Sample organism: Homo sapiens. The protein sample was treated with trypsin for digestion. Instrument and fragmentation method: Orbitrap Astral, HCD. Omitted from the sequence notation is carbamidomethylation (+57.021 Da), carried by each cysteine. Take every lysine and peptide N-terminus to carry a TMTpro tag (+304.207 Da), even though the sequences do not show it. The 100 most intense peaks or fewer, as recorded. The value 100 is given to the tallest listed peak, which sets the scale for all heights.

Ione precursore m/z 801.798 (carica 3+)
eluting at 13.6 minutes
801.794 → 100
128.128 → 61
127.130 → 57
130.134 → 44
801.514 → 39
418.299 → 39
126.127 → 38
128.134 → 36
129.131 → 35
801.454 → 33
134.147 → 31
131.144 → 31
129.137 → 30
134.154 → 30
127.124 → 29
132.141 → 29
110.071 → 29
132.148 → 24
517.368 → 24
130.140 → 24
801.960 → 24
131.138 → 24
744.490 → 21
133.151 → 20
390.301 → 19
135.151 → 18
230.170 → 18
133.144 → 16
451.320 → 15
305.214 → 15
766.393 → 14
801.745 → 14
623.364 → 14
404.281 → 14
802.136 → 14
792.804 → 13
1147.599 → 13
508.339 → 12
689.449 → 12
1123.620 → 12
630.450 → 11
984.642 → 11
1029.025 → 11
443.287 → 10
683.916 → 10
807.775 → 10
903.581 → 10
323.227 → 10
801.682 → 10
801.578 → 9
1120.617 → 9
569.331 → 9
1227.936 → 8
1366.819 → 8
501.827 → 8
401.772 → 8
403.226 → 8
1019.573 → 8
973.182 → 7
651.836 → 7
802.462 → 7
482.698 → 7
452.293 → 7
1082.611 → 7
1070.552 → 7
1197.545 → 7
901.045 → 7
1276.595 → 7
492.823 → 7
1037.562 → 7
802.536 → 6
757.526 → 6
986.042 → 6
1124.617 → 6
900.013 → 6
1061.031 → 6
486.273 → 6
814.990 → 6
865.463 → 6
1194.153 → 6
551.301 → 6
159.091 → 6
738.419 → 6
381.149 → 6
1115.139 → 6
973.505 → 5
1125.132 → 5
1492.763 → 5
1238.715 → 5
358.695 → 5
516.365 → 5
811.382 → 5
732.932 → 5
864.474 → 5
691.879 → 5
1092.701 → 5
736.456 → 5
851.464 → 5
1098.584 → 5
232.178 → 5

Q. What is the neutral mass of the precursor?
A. In daltons, 2402.372, from (m/z − 1.00728) × 3.

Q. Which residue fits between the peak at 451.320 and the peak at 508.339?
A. Observed difference: 57.019. Matching residue: glycine (G). Residue mass: 57.021.

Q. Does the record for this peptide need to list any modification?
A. Yes, it has deamidation on N14.

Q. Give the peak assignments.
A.
ion	m/z
y1 +K	451.320
y2 +G	508.339
y3 +N(deam)	623.364
y4 +L	736.456
y6 +DW	1037.562
y8(2+) +HQ	651.836
b1 +V	404.281
b4 +VSV	689.449
b6 +LT	903.581
b10	1366.819
b10(2+)	683.916
y7-18	1147.599
b7-18	984.642
b11-17(2+)	732.932
p(3+)	801.794
int HQD	381.149
immonium H	110.071
immonium W	159.091
cleaved tag	305.214
reporter ion	126.127
reporter ion	127.124
reporter ion	127.130
reporter ion	128.128
reporter ion	128.134
reporter ion	129.131
reporter ion	129.137
reporter ion	130.134
reporter ion	130.140
reporter ion	131.138
reporter ion	131.144
reporter ion	132.141
reporter ion	132.148
reporter ion	133.144
reporter ion	133.151
reporter ion	134.147
reporter ion	134.154
reporter ion	135.151

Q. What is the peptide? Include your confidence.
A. VVSVLTVVHQDWLN(deam)GK [firm, 99%]

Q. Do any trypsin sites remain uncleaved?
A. Zero missed sites.

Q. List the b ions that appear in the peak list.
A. b1, b4, b6 and b10.

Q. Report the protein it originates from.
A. Immunoglobulin heavy constant gamma 2 (IGHG2, P01859), residues 181 to 196.

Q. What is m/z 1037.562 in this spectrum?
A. What appears at m/z 1037.562 is y6, namely the last 6 residues (DWLNGK), charge 1+.